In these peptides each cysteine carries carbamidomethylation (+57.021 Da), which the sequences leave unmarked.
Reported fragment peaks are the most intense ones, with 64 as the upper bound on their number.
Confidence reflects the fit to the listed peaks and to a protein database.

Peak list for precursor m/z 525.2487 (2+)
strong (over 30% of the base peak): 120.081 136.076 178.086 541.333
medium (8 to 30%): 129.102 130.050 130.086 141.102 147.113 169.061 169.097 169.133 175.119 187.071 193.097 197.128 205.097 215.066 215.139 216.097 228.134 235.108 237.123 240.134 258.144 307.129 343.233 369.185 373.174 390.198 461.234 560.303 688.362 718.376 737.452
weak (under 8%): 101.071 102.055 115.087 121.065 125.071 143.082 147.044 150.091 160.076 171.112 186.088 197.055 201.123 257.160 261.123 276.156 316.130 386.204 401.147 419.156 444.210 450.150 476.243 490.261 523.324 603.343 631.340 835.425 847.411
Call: [+42.0106]-GDFGAVANEK, 85% or anything else, 15%
Modified residues: acetylation on the N-terminus; Calculated monoisotopic mass: 1048.4825 Da; Bond coverage: 8 of 9; Protein: Photosystem II Psb31 protein domain-containing protein (PTTT1_LOCUS8987, A0A8J9SXJ5); Position in protein: 63-72; Residues whose order the peaks leave open: G1-D2
Annotation: y1 = 147.11; y2 = 276.16; y3 = 390.20; y4 = 461.23; y5 = 560.30; y6 = 631.34; y7 = 688.36; y8 = 835.43; b2 = 215.07; b4 = 419.16; y1-H2O = 129.10; y1-NH3 = 130.09; y2-H2O = 258.14; y3-NH3 = 373.17; y4-NH3 = 444.21; b2-H2O = 197.06; b4-H2O = 401.15; a2 = 187.07; GAV internal = 228.13; Imm-E = 102.06; Imm-F = 120.08

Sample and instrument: Organism of origin: Phaeodactylum tricornutum. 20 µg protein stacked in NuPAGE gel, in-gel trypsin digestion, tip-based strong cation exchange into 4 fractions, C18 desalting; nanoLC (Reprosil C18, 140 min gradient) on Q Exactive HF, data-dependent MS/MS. The sample: strain: Pt1 CCMP2561; material: cells; time: 7 days. Protein digestion was performed with trypsin. For these measurements the instrument was Q Exactive HF and fragmentation was done by HCD.